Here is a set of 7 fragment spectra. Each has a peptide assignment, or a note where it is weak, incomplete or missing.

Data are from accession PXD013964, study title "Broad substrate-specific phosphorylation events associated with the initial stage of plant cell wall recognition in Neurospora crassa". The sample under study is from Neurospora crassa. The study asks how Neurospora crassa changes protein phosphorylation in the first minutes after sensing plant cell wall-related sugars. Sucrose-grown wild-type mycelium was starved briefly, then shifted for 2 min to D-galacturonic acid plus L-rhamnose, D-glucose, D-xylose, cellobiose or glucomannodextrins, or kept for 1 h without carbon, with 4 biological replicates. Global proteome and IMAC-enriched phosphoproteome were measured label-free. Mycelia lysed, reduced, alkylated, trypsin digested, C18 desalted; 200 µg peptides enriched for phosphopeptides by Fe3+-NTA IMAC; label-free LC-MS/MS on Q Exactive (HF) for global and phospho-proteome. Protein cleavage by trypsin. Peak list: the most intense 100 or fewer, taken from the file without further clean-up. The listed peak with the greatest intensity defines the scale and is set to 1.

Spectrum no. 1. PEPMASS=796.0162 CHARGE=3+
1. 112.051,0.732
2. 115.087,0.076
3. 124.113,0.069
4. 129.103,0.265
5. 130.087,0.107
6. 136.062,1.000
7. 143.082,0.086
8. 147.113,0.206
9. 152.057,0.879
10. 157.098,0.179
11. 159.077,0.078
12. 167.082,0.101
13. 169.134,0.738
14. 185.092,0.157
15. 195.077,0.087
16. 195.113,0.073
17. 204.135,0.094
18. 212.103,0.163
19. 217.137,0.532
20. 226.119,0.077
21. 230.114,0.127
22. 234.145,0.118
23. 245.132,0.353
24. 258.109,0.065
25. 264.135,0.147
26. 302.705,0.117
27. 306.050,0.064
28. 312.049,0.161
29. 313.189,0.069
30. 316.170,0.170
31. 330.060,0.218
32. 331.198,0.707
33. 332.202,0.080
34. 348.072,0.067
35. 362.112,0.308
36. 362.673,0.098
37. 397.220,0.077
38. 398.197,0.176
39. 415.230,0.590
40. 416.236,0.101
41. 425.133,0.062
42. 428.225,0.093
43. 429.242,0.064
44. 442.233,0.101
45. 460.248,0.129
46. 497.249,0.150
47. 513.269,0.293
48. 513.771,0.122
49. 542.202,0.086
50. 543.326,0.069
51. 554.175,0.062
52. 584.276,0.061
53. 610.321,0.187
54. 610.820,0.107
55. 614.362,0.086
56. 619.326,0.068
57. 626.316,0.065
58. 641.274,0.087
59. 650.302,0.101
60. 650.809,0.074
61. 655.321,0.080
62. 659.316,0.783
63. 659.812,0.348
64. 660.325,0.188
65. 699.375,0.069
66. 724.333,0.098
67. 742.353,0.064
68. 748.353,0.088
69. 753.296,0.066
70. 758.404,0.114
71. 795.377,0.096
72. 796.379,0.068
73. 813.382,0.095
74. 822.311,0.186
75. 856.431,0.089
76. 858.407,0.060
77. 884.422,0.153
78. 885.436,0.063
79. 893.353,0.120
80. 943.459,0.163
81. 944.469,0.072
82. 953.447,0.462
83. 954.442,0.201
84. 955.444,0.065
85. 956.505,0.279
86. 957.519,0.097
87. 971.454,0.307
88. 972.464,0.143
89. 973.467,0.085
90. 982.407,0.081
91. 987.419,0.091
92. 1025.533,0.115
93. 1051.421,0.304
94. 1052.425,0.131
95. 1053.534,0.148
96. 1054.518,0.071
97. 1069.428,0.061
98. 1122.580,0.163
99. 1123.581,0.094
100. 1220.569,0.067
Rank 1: ARAES[Phospho]SASAASPPS[Phospho]PTVAQEPSK
Est. probability: 0.70
Not ruled out: ARAESS[Phospho]ASAASPPS[Phospho]PTVAQEPSK (0.25)
Positional isomers that this scan does not fully resolve.
Organism: Neurospora crassa
Identified fragments (best match):
  129.103 y1-H2O
  130.087 y1-NH3
  147.113 y1
  157.098 y3-H2O 2+
  212.103 int(ASA-H2O)
  230.114 int(ASA)
  234.145 y2
  313.189 y3-H2O
  331.198 y3
  332.202 y3 isotope
  362.112 int(PPS[Phospho])
  428.225 b4
  442.233 y4-H2O
  460.248 y4
  497.249 b5-H3PO4
  513.269 y10-H3PO4 2+
  513.771 y10-H3PO4 2+ isotope
  584.276 b6-H3PO4
  610.321 y12-H3PO4 2+
  610.820 y12-H3PO4 2+ isotope
  626.316 int(PTVAQE)
  650.302 y12-H2O 2+
  650.809 y12-H2O 2+ isotope
  655.321 b7-H3PO4
  659.316 y12 2+
  659.812 y12 2+ isotope
  742.353 b8-H3PO4
  753.296 b7
  758.404 y7
  813.382 b9-H3PO4
  822.311 b8-H2O
  884.422 b10-H3PO4
  893.353 b9-H2O
  956.505 y9
  971.454 b11-H3PO4
  972.464 b11-H3PO4 isotope
  973.467 b11-H3PO4 2nd isotope
  982.407 b10
  1025.533 y10-H3PO4
  1051.421 b11-H2O
  1052.425 b11-H2O isotope
  1069.428 b11
  1122.580 y11-H3PO4
  1123.581 y11-H3PO4 isotope
  1220.569 y11

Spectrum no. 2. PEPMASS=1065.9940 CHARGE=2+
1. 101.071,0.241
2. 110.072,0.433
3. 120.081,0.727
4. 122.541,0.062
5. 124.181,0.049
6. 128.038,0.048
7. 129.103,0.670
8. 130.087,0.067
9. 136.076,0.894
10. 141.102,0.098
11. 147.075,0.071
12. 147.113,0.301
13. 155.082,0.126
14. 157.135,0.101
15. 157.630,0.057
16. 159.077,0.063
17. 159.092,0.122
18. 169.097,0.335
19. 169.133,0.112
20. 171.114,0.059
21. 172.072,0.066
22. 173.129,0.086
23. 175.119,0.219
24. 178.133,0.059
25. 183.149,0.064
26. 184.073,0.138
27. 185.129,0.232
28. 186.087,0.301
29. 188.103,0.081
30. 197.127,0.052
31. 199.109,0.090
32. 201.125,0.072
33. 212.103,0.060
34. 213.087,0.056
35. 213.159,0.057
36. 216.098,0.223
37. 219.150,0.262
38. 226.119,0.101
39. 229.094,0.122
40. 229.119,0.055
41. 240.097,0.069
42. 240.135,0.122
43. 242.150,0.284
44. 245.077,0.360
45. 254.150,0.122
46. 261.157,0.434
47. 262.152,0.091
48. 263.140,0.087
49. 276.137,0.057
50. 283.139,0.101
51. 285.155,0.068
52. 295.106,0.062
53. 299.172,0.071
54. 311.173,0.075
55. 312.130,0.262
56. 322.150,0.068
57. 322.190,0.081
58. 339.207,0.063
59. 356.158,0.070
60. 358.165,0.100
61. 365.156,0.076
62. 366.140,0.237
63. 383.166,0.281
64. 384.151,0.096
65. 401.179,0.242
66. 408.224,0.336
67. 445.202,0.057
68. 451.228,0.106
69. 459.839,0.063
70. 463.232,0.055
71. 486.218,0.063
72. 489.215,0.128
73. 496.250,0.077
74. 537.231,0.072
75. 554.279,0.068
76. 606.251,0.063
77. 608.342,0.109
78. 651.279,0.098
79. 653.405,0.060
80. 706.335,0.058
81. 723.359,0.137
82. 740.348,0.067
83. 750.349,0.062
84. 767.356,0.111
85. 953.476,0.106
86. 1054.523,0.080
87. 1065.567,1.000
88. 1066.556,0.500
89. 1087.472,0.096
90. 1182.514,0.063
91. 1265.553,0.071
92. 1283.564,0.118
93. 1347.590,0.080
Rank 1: ANNTLGNVTDNM[Oxidation]FDSLFNK
Est. probability: 0.90
Not ruled out: none found
Bond coverage: 7 of 18
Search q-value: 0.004
Organism: Neurospora crassa
Residues the ladder does not order: A1-N2, N3-T4, L5-V8, T9-D14, S15-L16
Identified fragments:
  120.081 imm. F
  129.103 y1-H2O
  130.087 y1-NH3
  147.113 y1
  186.087 b2
  261.157 y2
  285.155 int(LGN)
  383.166 b4-H2O
  384.151 b4-NH3
  401.179 b4
  408.224 y3
  496.250 b5-H2O
  608.342 y5
  706.335 y6-NH3
  953.476 y8-CH4SO
  1347.590 y11

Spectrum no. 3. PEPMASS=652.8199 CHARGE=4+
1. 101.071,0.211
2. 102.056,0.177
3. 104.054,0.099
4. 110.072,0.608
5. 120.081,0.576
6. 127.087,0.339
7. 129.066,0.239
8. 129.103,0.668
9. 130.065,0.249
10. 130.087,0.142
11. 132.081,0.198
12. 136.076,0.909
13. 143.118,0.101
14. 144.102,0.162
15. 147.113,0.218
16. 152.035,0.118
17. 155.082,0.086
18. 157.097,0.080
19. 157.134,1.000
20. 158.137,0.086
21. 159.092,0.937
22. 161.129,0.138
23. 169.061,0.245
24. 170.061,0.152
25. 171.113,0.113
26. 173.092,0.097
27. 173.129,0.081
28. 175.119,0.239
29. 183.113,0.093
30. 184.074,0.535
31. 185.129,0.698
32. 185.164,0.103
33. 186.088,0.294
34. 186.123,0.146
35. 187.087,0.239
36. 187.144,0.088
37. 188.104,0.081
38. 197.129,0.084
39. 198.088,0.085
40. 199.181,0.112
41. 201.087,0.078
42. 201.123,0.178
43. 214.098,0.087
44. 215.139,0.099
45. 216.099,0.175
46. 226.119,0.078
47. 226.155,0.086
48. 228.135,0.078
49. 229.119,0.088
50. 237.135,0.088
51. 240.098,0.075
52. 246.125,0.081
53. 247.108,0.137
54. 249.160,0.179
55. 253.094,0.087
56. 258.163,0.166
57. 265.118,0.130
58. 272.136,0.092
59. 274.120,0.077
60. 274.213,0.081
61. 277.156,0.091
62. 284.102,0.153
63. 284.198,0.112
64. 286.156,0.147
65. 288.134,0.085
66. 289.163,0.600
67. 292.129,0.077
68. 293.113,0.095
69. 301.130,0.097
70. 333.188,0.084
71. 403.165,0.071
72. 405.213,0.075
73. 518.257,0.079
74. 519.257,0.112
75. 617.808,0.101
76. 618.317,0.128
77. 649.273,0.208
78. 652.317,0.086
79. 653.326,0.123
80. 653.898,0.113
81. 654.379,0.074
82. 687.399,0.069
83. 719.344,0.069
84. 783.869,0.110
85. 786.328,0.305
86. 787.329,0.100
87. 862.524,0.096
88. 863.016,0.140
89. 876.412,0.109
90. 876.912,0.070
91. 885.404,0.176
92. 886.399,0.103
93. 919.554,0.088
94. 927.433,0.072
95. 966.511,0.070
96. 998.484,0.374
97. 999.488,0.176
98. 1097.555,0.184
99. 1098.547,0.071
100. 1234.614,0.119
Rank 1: AIVWNTATWEMAHVLVHNMDNR
Est. probability: 0.99
Not ruled out: none found
Bond coverage: 11 of 21
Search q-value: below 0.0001
Organism: Neurospora crassa
Residues the ladder does not order: A1-I2, W4-T8, W9-A12, N18-D20
Identified fragments:
  102.056 imm. E
  104.054 imm. M
  110.072 imm. H
  157.134 a2
  158.137 a2 isotope
  159.092 imm. W
  175.119 y1
  185.129 b2
  272.136 y2-NH3
  284.198 b3
  289.163 y2
  617.808 y10 2+
  649.273 y5
  786.328 y6
  787.329 y6 isotope
  876.412 y14 2+
  876.912 y14 2+ isotope
  885.404 y7
  998.484 y8
  999.488 y8 isotope
  1097.555 y9
  1234.614 y10

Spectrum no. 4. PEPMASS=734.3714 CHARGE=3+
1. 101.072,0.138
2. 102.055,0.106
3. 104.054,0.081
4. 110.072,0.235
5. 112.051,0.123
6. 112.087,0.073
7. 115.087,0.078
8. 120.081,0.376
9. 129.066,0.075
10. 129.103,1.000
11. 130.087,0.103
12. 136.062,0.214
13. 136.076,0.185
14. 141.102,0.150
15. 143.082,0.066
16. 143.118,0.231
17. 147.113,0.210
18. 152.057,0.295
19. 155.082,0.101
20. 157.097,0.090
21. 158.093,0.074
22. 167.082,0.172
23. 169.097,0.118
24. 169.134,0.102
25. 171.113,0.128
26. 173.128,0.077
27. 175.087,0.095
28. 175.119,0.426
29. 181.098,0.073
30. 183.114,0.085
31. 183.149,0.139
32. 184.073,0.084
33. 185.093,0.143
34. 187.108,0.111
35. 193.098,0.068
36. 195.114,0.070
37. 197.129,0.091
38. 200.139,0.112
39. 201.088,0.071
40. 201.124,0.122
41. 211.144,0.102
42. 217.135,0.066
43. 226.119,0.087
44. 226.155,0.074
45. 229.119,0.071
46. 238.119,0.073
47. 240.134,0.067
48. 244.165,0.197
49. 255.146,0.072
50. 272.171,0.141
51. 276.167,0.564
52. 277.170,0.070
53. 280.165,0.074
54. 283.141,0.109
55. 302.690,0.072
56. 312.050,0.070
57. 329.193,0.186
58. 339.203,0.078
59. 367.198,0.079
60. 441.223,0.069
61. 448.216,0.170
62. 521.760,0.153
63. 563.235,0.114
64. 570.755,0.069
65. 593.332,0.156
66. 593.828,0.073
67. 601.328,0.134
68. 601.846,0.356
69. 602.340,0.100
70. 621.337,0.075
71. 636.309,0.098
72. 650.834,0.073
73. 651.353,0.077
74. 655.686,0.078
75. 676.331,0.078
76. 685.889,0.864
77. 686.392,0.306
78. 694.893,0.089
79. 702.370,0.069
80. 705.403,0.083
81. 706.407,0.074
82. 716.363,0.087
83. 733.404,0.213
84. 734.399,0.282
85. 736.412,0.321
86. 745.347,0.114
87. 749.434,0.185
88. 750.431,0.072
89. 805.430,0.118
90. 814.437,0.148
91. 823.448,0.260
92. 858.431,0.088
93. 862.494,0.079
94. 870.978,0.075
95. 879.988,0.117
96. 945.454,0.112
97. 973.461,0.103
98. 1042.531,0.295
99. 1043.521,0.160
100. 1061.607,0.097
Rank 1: KPGQPVAAIAGAPSIS[Phospho]IDGDTR
Est. probability: 0.95
Not ruled out: KPGQPVAAIAGAPS[Phospho]ISIDGDTR (0.05)
Positional isomers that this scan does not fully resolve.
Bond coverage: 8 of 21
Organism: Neurospora crassa
Residues the ladder does not order: K1-P2, G3-A8, I9-A12, P13-S16, G19-D20
Identified fragments (best match):
  101.072 imm. Q
  112.087 imm. R-NH3
  158.093 y1-NH3
  175.119 y1
  226.155 b2
  276.167 y2
  277.170 y2 isotope
  448.216 y4
  521.760 y10-H3PO4 2+
  563.235 y5
  570.755 y10 2+
  676.331 y6
  745.347 y7-H3PO4
  749.434 b8
  750.431 b8 isotope
  858.431 y8-H3PO4
  945.454 y9-H3PO4
  1042.531 y10-H3PO4
  1061.607 b12

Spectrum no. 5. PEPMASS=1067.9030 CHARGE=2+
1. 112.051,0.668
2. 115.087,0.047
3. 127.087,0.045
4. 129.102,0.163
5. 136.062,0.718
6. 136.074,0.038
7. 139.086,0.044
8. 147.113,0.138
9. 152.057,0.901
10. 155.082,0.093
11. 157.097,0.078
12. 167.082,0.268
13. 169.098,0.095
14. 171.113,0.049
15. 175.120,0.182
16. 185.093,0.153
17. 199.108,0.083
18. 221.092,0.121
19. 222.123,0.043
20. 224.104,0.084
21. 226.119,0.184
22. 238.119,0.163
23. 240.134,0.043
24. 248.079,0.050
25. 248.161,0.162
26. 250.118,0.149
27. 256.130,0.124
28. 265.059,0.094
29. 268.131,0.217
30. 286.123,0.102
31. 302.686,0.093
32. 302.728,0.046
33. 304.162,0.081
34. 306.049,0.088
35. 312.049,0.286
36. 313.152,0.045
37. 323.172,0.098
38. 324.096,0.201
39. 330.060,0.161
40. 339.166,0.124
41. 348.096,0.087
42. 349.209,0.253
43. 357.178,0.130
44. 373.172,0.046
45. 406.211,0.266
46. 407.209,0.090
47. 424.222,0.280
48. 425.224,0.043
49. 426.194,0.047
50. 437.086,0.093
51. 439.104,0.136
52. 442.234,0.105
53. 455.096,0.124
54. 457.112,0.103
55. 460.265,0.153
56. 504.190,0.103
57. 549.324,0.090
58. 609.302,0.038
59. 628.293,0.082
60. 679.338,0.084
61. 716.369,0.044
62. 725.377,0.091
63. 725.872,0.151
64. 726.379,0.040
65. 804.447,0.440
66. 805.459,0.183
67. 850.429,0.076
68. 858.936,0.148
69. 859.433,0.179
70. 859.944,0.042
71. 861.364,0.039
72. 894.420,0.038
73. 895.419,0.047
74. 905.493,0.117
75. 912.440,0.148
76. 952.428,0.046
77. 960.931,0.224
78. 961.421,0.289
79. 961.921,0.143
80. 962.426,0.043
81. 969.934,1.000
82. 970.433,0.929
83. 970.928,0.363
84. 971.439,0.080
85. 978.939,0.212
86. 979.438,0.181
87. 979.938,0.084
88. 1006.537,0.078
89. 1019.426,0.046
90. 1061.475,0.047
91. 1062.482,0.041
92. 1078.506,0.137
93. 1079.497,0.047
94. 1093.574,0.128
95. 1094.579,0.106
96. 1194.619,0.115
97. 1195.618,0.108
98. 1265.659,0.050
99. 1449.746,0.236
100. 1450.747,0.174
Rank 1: GPMMSAQSAPS[Phospho]PNGS[Phospho]DRER
Est. probability: 0.85
Not ruled out: none found
Bond coverage: 7 of 18
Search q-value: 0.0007
Organism: Neurospora crassa
Residues the ladder does not order: G1-P2, M4-S5, A6-A9, P10-D16
Identified fragments:
  127.087 a2
  155.082 b2
  175.120 y1
  286.123 b3
  304.162 y2
  460.265 y3
  504.190 b5
  861.364 b9
  912.440 y8-H3PO4

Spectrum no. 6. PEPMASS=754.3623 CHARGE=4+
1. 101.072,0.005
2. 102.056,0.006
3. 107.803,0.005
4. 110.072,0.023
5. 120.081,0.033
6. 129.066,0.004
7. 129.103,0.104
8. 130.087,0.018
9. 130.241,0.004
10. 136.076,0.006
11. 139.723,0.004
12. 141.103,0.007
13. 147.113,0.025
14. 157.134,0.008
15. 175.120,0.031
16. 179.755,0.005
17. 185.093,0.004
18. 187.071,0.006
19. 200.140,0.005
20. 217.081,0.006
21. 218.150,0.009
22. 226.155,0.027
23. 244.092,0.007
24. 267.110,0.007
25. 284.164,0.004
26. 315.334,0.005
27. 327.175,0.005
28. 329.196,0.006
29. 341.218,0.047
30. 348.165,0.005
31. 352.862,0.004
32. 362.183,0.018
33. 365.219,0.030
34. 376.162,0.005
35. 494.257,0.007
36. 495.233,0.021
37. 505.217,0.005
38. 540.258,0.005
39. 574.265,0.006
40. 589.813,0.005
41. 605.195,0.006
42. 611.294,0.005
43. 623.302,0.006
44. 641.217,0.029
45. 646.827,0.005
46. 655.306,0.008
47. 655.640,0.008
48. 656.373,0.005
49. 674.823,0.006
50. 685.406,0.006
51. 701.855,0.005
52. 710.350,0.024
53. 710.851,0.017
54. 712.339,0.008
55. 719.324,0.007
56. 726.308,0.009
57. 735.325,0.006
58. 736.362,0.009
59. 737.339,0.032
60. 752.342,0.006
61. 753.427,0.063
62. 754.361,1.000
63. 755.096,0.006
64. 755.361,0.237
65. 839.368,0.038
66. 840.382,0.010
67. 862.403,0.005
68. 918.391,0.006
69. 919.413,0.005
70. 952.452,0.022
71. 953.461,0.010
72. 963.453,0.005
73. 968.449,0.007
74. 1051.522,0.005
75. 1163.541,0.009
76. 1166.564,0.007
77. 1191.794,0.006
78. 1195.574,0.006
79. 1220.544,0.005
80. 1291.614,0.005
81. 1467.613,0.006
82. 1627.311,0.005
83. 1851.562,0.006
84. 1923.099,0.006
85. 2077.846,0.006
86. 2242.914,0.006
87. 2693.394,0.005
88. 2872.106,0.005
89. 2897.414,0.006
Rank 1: KPSGPARPDAAGADGAKGEDDVLSEEEFAK
Est. probability: 0.90
Not ruled out: none found
Bond coverage: 14 of 29
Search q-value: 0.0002
Organism: Neurospora crassa
Residues the ladder does not order: K1-P2, S3-D14, K17-D20
Identified fragments:
  102.056 imm. E
  120.081 imm. F
  129.103 y1-H2O
  130.087 y1-NH3
  147.113 y1
  200.140 y2-H2O
  218.150 y2
  226.155 b2
  244.092 int(GAD)
  365.219 y3
  494.257 y4
  623.302 y5
  655.306 b21 3+
  655.640 b21 3+ isotope
  674.823 b15 2+
  710.350 b16 2+
  710.851 b16 2+ isotope
  735.325 y6-NH3
  752.342 y6
  754.361 prec 4+
  839.368 y7
  862.403 y16 2+
  952.452 y8
  953.461 y8 isotope
  1051.522 y9
  1166.564 y10
  1291.614 b14

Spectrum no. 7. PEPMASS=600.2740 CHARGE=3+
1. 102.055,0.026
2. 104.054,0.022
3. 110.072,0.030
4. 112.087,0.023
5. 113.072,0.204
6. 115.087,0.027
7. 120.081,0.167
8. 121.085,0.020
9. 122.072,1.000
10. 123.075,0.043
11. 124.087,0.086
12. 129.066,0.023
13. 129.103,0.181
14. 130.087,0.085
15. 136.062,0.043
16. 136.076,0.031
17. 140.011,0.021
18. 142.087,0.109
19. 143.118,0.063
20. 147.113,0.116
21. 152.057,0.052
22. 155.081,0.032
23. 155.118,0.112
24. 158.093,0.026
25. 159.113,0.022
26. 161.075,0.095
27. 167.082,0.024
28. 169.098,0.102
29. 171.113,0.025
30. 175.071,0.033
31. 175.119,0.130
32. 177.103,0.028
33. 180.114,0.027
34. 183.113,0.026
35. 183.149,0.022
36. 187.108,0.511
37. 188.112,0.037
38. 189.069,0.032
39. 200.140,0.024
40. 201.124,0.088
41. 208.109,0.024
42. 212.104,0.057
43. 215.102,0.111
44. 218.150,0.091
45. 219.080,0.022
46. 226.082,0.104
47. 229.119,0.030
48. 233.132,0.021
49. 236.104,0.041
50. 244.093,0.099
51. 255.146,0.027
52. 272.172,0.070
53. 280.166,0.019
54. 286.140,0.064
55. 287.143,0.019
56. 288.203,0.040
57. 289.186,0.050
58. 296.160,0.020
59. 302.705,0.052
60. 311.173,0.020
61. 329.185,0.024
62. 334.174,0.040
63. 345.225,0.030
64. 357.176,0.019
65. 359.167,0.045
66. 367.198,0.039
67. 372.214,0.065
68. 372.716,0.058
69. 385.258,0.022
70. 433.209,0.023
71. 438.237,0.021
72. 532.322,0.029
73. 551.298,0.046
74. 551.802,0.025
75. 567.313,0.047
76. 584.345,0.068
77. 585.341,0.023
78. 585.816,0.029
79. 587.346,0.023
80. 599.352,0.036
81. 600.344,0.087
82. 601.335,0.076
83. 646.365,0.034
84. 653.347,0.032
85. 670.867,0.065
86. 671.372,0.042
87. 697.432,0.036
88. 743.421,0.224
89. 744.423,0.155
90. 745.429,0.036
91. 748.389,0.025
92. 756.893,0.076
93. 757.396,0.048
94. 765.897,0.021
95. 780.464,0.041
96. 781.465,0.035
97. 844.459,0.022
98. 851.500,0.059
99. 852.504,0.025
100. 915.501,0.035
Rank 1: GMGDGLGRAS[Phospho]TELELGR
Est. probability: 0.50
Not ruled out: GMGDGLGRAST[Phospho]ELELGR (0.35)
Positional isomers that this scan does not fully resolve.
Organism: Neurospora crassa
Identified fragments (best match):
  102.055 imm. E
  104.054 imm. M
  112.087 imm. R-NH3
  158.093 y1-NH3
  161.075 a2
  175.119 y1
  189.069 b2
  345.225 y3
  585.816 y11-H3PO4 2+
  587.346 y5
  670.867 y13-H3PO4 2+
  671.372 y13-H3PO4 2+ isotope
  756.893 y15-H3PO4 2+
  757.396 y15-H3PO4 2+ isotope